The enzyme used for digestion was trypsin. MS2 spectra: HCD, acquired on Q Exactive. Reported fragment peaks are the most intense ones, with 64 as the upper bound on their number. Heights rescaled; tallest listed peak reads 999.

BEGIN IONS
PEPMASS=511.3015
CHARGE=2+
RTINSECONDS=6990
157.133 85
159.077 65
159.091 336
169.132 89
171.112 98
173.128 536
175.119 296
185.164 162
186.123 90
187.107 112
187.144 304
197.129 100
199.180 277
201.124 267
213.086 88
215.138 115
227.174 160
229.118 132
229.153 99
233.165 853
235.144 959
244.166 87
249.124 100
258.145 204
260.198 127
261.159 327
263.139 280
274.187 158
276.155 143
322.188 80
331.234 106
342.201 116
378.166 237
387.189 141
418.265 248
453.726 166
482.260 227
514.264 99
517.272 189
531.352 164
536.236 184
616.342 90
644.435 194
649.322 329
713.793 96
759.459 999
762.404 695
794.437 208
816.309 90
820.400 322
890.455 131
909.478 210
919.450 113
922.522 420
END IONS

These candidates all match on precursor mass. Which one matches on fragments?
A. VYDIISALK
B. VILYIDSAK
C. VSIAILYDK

Answer: A (VYDIISALK). Matched b and y ions per candidate: 10 for A, 1 for B and 2 for C.

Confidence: confident
Ions assigned:
759.46	y7+
235.14	a2+
762.40	b7+
922.52	y8+
263.14	b2+
201.12	y4-NH3++
418.27	y4+
378.17	b3+
644.44	y6+
531.35	y5+
260.20	y2+
342.20	internal DII
331.23	y3+